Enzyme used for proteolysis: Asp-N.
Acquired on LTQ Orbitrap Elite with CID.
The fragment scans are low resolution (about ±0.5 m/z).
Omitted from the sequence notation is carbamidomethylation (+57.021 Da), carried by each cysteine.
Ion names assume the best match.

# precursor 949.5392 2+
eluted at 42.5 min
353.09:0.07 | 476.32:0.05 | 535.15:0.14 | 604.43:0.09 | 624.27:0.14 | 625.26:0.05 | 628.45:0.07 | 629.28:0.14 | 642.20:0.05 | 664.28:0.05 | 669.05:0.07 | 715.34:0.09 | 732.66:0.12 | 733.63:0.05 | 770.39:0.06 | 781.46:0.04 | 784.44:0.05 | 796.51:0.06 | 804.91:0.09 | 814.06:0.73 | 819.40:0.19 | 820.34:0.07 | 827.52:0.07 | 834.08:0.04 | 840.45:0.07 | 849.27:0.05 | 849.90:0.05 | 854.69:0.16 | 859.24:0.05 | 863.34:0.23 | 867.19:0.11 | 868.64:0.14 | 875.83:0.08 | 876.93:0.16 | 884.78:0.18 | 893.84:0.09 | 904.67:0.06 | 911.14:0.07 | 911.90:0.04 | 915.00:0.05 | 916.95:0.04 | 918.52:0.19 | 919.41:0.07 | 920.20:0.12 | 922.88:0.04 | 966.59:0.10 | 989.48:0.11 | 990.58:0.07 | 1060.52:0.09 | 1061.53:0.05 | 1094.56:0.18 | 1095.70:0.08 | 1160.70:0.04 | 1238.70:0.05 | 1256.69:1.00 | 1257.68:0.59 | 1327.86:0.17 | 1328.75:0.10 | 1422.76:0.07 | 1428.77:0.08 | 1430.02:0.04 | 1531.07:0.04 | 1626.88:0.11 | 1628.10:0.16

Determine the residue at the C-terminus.
Residue: glycine (G).

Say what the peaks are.
476.32 is y5, 604.43 is y6, 732.66 is y7, 819.40 is y8, 918.52 is y9, 989.48 is y10, 1060.52 is y11, 1256.69 is y13, 629.28 is y13^2, 1327.86 is y14, 664.28 is y14^2, 1428.77 is y15, 1626.88 is y17, 814.06 is y17^2, 642.20 is b7, 1422.76 is b15, 868.64 is b18^2, 1238.70 is y13-H2O, 840.45 is y18-H2O^2, 624.27 is b7-H2O, 715.34 is y7-NH3 or y15^2, 804.91 is y17-H2O^2 or b17^2, 625.26 is b7-H2O isotope, 733.63 is y7 isotope, 919.41 is y9 isotope, 990.58 is y10 isotope, 1257.68 is y13 isotope, 1328.75 is y14 isotope

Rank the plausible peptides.
[Acetyl]-SAAPTTAPVAAVSKKGKKSG
Confidence in the match: almost certain, 99%

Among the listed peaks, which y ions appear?
y5, y6, y7, y8, y9, y10, y11, y13, y14, y15 and y17.

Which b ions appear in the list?
b7, b15 and b18.

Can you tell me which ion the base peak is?
The peak at m/z 1256.69 is assigned to y13, which represents the last 13 residues (PVAAVSKKGKKSG), charge 1+.

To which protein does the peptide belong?
Large ribosomal subunit protein eL30B (rpl3002, Q9UTP0), residues 2 to 21.